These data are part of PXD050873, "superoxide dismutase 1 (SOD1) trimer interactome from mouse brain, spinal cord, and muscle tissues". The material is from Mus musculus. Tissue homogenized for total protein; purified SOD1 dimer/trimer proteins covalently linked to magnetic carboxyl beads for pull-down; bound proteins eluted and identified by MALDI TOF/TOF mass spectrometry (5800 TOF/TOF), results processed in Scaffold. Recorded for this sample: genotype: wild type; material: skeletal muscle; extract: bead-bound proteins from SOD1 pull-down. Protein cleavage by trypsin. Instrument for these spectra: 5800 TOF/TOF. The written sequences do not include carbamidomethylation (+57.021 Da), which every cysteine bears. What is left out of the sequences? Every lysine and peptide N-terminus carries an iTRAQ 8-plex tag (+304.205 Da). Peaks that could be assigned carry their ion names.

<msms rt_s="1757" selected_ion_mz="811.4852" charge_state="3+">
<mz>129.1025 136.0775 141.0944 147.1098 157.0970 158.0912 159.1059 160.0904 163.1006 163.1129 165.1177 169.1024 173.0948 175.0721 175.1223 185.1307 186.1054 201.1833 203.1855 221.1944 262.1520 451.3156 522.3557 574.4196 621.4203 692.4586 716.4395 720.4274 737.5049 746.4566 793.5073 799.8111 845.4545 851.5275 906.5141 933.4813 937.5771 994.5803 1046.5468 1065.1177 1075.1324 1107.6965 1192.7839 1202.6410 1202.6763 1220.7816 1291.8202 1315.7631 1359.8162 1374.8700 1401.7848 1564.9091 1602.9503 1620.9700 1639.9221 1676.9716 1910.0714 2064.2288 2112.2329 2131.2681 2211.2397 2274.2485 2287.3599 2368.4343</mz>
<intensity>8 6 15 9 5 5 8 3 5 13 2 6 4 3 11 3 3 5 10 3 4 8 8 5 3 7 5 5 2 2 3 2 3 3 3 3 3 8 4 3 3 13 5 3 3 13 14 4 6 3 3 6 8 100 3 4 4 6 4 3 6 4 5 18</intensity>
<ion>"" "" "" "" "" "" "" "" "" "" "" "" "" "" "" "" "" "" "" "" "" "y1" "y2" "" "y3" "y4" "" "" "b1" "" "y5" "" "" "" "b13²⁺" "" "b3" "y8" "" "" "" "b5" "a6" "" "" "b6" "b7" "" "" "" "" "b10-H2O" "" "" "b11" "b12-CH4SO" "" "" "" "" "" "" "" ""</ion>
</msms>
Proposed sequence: KAEIGIAM[Oxidation]GSGTAVAK
Assignment confidence: very high, 99%
Also possible: none found
PTMs: oxidation on M8 | Chemical formula: C85[13C]21H186N27[15N]3O31S | Mass error: +4.2 ppm | Intensity explained: 23%